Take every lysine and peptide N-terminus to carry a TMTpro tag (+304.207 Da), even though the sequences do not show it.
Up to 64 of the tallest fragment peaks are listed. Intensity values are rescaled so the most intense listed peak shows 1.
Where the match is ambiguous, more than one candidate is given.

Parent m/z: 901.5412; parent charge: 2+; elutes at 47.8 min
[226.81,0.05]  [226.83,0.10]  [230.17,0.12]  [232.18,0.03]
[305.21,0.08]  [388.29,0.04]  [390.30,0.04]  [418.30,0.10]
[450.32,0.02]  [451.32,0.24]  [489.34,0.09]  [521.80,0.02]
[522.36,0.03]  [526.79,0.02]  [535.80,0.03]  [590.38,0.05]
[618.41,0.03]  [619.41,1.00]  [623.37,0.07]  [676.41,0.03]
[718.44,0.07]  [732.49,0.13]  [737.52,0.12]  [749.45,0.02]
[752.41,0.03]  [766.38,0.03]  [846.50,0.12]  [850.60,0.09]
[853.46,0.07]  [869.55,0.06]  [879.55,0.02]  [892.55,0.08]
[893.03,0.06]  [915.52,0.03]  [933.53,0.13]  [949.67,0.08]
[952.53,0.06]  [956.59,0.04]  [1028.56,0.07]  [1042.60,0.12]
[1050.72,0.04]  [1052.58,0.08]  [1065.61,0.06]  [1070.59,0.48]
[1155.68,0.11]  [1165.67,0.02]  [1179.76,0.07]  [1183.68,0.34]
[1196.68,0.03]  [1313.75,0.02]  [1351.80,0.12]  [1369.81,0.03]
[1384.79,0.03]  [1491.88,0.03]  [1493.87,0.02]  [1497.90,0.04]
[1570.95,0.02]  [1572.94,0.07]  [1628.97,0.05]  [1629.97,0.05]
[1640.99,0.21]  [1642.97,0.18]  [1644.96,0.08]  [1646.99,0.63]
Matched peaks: 451.32 y1 | 522.36 y2 | 619.41 y3 | 732.49 y4 | 869.55 y5 | 956.59 y6 | 1313.75 y9 | 1384.79 y10 | 418.30 b1 | 489.34 b2 | 590.38 b3 | 718.44 b4 | 846.50 b5 | 933.53 b6 | 1070.59 b7 | 535.80 b7^2+ | 1183.68 b8 | 915.52 b6-H2O | 1052.58 b7-H2O | 526.79 b7-H2O^2+ | 1165.67 b8-H2O | 390.30 a1 | 1042.60 a7 | 1155.68 a8 | 893.03 precursor-NH3^2+ | 305.21 intact tag
Candidate: LATQQSHIPAK (high)
PTMs: only the fixed ones
Chemical formula: C68[13C]14H138N18[15N]4O22
Calculated mass: 1801.0707 Da
Error: -1.6 ppm
Explained intensity: 55%
Backbone bonds with an ion: 10 of 10
Residues the ladder does not order: none
Another precursor seems to contribute: KIVTEGDK (2+), giving 623.37 y3 | 752.41 y4 | 850.60 b2 | 853.46 y5 | 949.67 b3 | 952.53 y6 | 1050.72 b4 | 1065.61 y7 | 1179.76 b5 | 1351.80 b7

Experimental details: Digested with trypsin. The experiment used Orbitrap Fusion Lumos as its mass spectrometer.